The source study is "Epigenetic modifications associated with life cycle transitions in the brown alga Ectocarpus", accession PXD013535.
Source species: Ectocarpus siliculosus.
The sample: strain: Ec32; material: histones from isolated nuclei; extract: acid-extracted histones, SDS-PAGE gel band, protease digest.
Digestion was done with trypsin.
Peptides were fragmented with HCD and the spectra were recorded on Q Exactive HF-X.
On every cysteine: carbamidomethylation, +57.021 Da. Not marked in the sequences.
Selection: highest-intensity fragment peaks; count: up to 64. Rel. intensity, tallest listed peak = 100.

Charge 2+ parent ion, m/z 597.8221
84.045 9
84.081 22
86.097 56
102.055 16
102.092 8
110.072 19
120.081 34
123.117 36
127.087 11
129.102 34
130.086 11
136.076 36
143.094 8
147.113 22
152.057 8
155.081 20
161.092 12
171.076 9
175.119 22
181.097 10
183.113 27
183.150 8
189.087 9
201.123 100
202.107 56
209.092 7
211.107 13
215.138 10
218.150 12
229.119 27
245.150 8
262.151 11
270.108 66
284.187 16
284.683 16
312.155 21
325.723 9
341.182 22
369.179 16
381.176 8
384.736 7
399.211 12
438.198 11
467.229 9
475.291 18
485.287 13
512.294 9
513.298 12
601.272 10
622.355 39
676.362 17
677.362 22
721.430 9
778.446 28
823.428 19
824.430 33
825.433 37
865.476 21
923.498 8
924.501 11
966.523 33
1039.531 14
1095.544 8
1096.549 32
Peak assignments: 201.123 = a2 | 86.097 = L/I immonium | 622.355 = y6 | 120.081 = F immonium | 129.102 = y1-H2O | 966.523 = y10 | 778.446 = y8 | 229.119 = b2 | 84.081 = K-NH3 immonium | 147.113 = y1 | 865.476 = y9 | 312.155 = b3-H2O | 475.291 = y5 | 102.055 = a1 | 211.107 = b2-H2O | 218.150 = y2 | 130.086 = y1-NH3 | 84.045 = E-H2O immonium | 721.430 = y7
Leading candidate: EVTSGVFGSLAK, probability 99%
Modifications: none
Monoisotopic mass: 1193.6292 Da
Mass error: +0.4 ppm
Protein match: glutathione dehydrogenase (ascorbate) (Esi_0041_0089, D8LMV2)
Position in protein: 208-219
Organism: Ectocarpus siliculosus
Measured neutral mass: 1193.630 Da